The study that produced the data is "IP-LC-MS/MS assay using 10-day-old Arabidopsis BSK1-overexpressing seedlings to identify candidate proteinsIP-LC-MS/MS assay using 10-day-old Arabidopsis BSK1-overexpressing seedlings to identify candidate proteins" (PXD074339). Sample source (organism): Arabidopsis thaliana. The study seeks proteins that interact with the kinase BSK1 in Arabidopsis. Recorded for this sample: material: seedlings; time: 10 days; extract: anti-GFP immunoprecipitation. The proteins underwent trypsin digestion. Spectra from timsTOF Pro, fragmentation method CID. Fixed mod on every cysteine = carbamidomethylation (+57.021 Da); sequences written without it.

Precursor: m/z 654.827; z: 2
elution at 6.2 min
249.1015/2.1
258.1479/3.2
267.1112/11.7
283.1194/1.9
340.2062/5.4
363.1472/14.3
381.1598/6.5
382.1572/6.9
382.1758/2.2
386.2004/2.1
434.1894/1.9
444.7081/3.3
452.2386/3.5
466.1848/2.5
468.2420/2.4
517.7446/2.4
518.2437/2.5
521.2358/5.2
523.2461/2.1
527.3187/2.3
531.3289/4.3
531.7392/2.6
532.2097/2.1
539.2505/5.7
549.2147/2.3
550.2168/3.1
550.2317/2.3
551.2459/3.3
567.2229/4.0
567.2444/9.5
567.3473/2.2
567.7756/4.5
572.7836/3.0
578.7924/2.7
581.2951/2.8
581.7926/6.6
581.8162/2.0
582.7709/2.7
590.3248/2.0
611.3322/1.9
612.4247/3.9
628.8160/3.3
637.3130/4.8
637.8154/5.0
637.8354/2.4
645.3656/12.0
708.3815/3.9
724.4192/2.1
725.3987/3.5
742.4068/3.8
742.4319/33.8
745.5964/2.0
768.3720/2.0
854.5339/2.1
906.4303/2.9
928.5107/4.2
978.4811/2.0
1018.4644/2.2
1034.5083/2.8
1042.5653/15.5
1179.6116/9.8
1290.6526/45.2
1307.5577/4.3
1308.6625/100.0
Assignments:
- y(4), 531.3289
- y(5), 645.3656
- y(6), 742.4319
- y(7), 928.5107
- y(8), 1042.5653
- y(9), 1179.6116
- b(2), 267.1112
- b(4), 567.2444
- b(7), 906.4303
- b(8), 1034.5083
- b(8)^2, 517.7446
- y(2)-17, 258.1479
- y(3)-17, 386.2004
- y(6)-17, 725.3987
- y(9)-17^2, 581.7926
- b(2)-18, 249.1015
- b(3)-18, 363.1472
- b(4)-18, 549.2147
- b(4)-17, 550.2168
- b(6)-17^2, 381.1598
- b(7)-18^2, 444.7081
- b(9)-18^2, 572.7836
- parent, 1308.6625
- b(8)^2 iso1, 518.2437
Proposed peptides:
1) EHNWPNKQQK | secure
PTMs: none | Monoisotopic mass: 1307.6371 Da | Bond coverage: 8 of 9 | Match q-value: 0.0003 | Precursor neutral mass: 1307.639 Da | Order not shown by the fragments: Q9-K10